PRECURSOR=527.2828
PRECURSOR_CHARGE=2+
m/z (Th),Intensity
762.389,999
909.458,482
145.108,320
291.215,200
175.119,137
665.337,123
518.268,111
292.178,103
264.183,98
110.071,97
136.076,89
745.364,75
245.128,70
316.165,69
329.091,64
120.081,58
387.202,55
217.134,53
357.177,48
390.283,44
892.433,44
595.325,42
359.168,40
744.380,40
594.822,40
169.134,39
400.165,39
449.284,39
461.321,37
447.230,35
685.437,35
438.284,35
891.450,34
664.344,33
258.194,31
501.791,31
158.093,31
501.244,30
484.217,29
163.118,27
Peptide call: (+144.10)-FPFAANSR
Reliability: 99%
Modifications: an iTRAQ 4-plex tag on the N-terminus
Formula: C46[13C]3H72N13[15N]O12
Cleavages seen: 5 of 7
Source protein: Dihydrolipoyl dehydrogenase, mitochondrial (Dld, O08749)
Position in protein: 421-428
Protein's organism: Mus musculus
Annotated peaks: F immonium = 120.081, tag ion = 145.108, y1-NH3 = 158.093, y1 = 175.119, int PF-CO = 217.134, int PF = 245.128, a1 = 264.183, b1 = 292.178, int PFA = 316.165, y3-NH3 = 359.168, int PFAA = 387.202, y4 = 447.230, y5-NH3 = 501.244, y5 = 518.268, y6 = 665.337, y7-H2O = 744.380, y7-NH3 = 745.364, y7 = 762.389

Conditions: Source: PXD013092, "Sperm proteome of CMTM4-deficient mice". The specimen is from Mus musculus. Experimental condition: material: sperm; itraq mix: Cmtm4 knockout and wild type. Peptides were produced with trypsin as the protease. Mass spectrometer used: Q Exactive.